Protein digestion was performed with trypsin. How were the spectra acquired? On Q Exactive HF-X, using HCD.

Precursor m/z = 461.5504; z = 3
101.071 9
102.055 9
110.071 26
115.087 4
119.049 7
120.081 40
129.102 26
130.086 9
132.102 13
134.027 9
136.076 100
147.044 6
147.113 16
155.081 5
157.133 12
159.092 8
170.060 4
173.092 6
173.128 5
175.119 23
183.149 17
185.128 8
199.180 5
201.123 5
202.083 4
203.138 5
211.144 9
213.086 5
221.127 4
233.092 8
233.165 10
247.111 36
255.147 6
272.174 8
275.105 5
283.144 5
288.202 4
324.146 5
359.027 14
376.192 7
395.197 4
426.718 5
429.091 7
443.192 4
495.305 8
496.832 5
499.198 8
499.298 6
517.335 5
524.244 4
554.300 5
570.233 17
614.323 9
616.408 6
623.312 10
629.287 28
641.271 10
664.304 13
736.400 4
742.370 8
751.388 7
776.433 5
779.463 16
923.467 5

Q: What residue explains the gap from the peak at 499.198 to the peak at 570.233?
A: A difference of 71.035 is observed; it matches alanine (A), residue mass 71.037.

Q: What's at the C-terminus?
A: Arginine, i.e. R.

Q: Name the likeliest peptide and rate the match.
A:
#1 RLDEDLAAYC(+58.01)R: 99%

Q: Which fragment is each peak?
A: imm E = 102.055 | imm Y = 136.076 | y1+ = 175.119 | y3+ = 499.198 | y4+ = 570.233 | b5+ = 629.287 | y5+ = 641.271 | b6+ = 742.370